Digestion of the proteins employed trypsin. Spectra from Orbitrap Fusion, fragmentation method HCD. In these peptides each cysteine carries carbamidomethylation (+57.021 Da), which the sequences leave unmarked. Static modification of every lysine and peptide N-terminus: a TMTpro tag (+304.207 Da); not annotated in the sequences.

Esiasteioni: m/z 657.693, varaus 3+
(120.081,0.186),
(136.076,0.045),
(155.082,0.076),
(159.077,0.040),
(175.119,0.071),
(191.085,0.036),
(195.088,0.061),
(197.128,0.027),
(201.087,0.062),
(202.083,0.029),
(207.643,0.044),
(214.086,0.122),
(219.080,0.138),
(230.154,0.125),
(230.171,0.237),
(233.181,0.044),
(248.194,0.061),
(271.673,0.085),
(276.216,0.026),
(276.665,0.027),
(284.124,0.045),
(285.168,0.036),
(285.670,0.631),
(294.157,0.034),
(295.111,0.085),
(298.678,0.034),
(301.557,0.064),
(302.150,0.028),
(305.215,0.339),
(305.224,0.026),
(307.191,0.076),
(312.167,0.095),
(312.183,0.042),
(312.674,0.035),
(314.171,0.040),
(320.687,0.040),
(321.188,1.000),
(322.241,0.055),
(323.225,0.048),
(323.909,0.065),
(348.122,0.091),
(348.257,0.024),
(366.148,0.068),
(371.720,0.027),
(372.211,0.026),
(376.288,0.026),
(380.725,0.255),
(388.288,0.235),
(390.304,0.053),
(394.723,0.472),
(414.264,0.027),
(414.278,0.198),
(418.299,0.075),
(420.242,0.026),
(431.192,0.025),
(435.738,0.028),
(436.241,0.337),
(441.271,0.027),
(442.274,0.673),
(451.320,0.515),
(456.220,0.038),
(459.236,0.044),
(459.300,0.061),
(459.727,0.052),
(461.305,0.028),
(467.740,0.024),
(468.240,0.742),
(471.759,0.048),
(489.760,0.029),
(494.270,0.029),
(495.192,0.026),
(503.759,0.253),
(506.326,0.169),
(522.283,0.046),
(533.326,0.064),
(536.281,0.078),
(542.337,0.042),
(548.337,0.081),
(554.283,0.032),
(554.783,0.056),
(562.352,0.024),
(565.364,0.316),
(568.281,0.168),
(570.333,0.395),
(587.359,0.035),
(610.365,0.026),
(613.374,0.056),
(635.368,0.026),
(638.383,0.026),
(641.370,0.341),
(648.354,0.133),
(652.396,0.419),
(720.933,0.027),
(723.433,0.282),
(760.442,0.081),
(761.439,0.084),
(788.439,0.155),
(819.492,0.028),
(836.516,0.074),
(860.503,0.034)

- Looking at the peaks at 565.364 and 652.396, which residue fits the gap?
  The two peaks differ by 87.032; this matches serine (S), residue mass 87.032.

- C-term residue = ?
  Lysine, i.e. K.

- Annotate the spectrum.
  451.320 (y1 +K), 565.364 (y2 +N), 652.396 (y3 +S), 723.433 (y4 +A), 836.516 (y5 +L), 442.274 (b1 +H), 570.333 (b2 +Q), 285.670 (b2++), 641.370 (b3 +A), 321.188 (b3++), 788.439 (b4 +F), 394.723 (b4++), 468.240 (b5++ +M(+15.99)), 503.759 (b6++ +A), 568.281 (b7++ +E), 548.337 (y2-NH3), 635.368 (y3-NH3), 819.492 (y5-NH3), 276.665 (b2-H2O++), 312.183 (b3-H2O++), 312.674 (b3-NH3++), 459.236 (b5-H2O++), 459.727 (b5-NH3++), 414.278 (a1), 542.337 (a2), 613.374 (a3), 760.442 (a4), 159.077 (internal-AS), 191.085 (internal-M(+15.99)A-CO), 201.087 (internal-AE), 202.083 (internal-SN), 219.080 (internal-M(+15.99)A), 295.111 (internal-FM(+15.99)), 314.171 (internal-AEL), 348.122 (internal-M(+15.99)AE), 366.148 (internal-AFM(+15.99)), 495.192 (internal-FM(+15.99)AE), 120.081 (immonium F), 305.215 (whole tag)

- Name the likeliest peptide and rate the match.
  HQAFM(+15.99)AELASNK
Est. probability: 0.99

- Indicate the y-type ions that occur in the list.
  y1, y2, y3, y4 and y5.

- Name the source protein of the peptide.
  Spectrin beta chain (Sptbn1, A6JQC5), residues 1316 to 1327.

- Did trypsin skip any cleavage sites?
  None were missed.

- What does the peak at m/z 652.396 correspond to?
  That's y3 at m/z 652.396, in other words the last 3 residues (SNK), charge 1+.